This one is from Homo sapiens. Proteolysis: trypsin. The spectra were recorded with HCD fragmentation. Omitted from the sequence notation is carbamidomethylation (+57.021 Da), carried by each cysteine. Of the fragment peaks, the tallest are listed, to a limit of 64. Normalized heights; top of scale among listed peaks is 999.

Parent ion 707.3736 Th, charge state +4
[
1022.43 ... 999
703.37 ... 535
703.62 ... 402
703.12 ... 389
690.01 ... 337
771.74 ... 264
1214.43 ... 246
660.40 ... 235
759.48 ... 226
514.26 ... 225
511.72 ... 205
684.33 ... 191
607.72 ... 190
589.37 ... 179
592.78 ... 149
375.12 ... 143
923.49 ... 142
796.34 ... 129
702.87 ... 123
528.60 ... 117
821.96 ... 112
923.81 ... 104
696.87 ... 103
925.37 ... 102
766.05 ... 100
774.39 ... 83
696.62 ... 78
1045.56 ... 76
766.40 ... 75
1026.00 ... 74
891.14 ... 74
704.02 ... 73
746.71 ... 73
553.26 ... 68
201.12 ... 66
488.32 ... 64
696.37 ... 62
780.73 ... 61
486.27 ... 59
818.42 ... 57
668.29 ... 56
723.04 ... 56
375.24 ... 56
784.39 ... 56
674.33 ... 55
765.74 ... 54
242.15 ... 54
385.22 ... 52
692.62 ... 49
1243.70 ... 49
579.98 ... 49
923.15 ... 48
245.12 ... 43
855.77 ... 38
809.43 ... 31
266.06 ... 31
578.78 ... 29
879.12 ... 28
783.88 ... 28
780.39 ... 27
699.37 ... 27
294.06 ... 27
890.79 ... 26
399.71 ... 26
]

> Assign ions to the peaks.
375.24 = y3+ +LSR, 488.32 = y4+ +I, 589.37 = y5+ +T, 660.40 = y6+ +A, 759.48 = y7+ +V, 1045.56 = y10+ +GND, 1243.70 = y12+ +VV, 821.96 = y15++ +KRD, 771.74 = y20+++, 890.79 = y23+++ +VEE, 385.22 = b3+ +RVE, 514.26 = b4+ +E, 399.71 = b6++ +QR, 592.78 = b9++ +EQE, 528.60 = b12+++ +KRD, 690.01 = b17+++, 723.04 = b18+++ +V, 746.71 = b19+++ +A, 780.39 = b20+++ +T, 245.12 = y2-NH3+, 783.88 = b12-NH3++, 1026.00 = b17-NH3++, 486.27 = a4+, 702.87 = precursor-H2O++++, 703.12 = precursor-NH3++++, 703.37 = precursor-NH3++++ isotope, 703.62 = precursor-NH3++++ 2nd isotope, 780.73 = b20+++ isotope, 891.14 = y23+++ isotope

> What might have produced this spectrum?
1. RVEEQREQEKRDVVGNDVATILSR, probability 0.99

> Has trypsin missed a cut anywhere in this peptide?
4 altogether: after R1, R6, K10 and R11.

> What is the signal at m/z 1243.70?
mz=1243.70; ion=y12+; description=the last 12 residues (VVGNDVATILSR), charge 1+

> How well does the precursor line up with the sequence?
The calculated value is m/z 707.3759, and the resulting error is -3.2 ppm.

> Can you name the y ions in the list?
y3, y4, y5, y6, y7, y10, y12, y15, y20 and y23.